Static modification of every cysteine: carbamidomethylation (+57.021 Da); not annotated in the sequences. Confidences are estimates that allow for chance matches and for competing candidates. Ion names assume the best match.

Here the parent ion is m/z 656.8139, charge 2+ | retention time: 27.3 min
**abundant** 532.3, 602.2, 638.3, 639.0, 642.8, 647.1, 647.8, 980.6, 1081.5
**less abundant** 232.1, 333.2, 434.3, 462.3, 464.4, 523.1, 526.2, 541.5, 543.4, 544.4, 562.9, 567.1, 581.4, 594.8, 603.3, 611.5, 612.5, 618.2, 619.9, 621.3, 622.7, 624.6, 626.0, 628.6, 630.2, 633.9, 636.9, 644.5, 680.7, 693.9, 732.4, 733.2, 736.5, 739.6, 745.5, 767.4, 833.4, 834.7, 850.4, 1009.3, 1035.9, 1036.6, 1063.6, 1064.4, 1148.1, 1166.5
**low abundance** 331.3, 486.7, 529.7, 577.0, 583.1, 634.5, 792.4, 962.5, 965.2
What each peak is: y3+ at 331.3, y6+ at 618.2, y7+ at 732.4, y8+ at 833.4, y9+ at 980.6, y10+ at 1081.5, y11++ at 621.3, b2+ at 232.1, b3+ at 333.2, b11+ at 1166.5, y9-H2O+ at 962.5, y10-H2O+ at 1063.6, y10-H2O++ at 532.3, b4-H2O+ at 462.3, b8-NH3+ at 850.4, precursor-H2O++ at 647.8, y10-H2O+ M+1 at 1064.4
Peptide candidates:
- ACTFTNTADLAK, 50%
- ACTFTNTADIAK, 50%

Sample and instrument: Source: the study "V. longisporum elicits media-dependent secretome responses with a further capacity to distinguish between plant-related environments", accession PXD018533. Sample organism: Verticillium longisporum. Sample conditions: strain: Vl43; material: culture supernatant (exoproteome); medium: simulated xylem medium; time: 4 days in test medium after 4 days pre-culture. Digestion protease: trypsin. The instrument was LTQ Orbitrap Velos, and the fragmentation method was CID. Fragment m/z values are accurate only to about 0.5.